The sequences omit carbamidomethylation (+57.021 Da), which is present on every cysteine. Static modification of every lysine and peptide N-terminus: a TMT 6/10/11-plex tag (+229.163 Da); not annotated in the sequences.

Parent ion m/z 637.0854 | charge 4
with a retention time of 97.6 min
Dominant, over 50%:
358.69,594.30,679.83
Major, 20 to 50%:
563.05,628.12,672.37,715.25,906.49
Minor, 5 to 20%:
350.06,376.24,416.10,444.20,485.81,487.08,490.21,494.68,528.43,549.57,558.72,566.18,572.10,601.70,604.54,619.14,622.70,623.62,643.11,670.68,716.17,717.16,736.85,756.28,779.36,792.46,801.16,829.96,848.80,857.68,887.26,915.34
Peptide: NIADLMTQAGVEELDPENK
Match confidence: 0.99
Modified residues: only the fixed ones
Formula: C103[13C]8H183N25[15N]2O38S
Precursor mass error: -0.9 ppm
Cleavages seen: 15 of 18
Protein: Heat shock factor-binding protein 1 (Hsbp1, Q9CQZ1)
Species: Mus musculus
Observed mass: 2544.312 Da
Order taken from the database: N1-D4
Annotated peaks: y1 +K at 376.24, y2 +N at 490.21, y3 +E at 619.14, y4++ +P at 358.69, y5++ +D at 416.10, y8++ +EEL at 601.70, y10++ +GV at 679.83, y11++ +A at 715.25, y12++ +Q at 779.36, y13++ +T at 829.96, b4 at 643.11, b5 +L at 756.28, b6 +M at 887.26, b6++ at 444.20, b8++ +TQ at 558.72, b9++ +A at 594.30, b10++ +G at 622.70, b11++ +V at 672.37, b12++ +E at 736.85, b13++ +E at 801.16, b14++ +L at 857.68, b15++ +D at 915.34, y10-H2O++ at 670.68, b13-H2O++ at 792.46, b14-H2O++ at 848.80, b15-H2O++ at 906.49

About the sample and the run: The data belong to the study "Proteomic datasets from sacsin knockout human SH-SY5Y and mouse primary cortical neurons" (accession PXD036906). organism=Mus musculus. The study asks how loss of sacsin, the protein mutated in the inherited cerebellar ataxia ARSACS, causes cellular deficits. Sacsin knockout and wild type human SH-SY5Y cells and mouse primary cortical neurons were profiled by proteome, phosphoproteome, kinome and surfaceome analyses. The single run here is a TMT-multiplexed primary neuron proteome search result that combines both genotypes. Protein digestion was performed with trypsin. Fragmentation was done with CID. MS2 resolution: low (0.5 m/z tolerance).